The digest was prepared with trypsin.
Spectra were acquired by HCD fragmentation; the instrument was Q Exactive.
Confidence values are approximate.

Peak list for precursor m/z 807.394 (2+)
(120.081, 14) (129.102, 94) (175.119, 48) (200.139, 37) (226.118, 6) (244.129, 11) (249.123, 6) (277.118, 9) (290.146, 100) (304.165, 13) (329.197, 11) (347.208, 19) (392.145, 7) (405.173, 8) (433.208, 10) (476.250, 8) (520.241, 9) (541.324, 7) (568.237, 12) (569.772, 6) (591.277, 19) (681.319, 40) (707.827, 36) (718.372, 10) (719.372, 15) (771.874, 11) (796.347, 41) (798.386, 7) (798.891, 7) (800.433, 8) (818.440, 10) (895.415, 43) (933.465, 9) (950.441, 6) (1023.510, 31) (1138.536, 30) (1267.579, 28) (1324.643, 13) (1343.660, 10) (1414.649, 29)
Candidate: AKFEDKVDLYDDR
Posterior probability: 0.99
Matched intensity: 81% | Bonds covered: 12 of 12 | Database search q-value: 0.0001 | Protein: Methyl-coenzyme M reductase I subunit beta (mcrB, O27236) | Residues: 2-14 | Taxon: Methanothermobacter thermautotrophicus | Observed mass: 1612.773 Da
Labelled peaks: y1 at 175.119, y2 at 290.146, y3 at 405.173, y4 at 568.237, y5 at 681.319, y6 at 796.347, y7 at 895.415, y8 at 1023.510, y9 at 1138.536, y9^2+ at 569.772, y10 at 1267.579, y11 at 1414.649, y11^2+ at 707.827, y12^2+ at 771.874, b2 at 200.139, b3 at 347.208, b4 at 476.250, b5 at 591.277, b6 at 719.372, b7 at 818.440, b8 at 933.465, b11 at 1324.643, b3-18 at 329.197, b7-18 at 800.433, prec-18^2+ at 798.386, internal DK at 244.129, internal FE-28 at 249.123, internal FE at 277.118, internal FED at 392.145, internal KFED at 520.241, imm F at 120.081, prec-18^2+ 13C at 798.891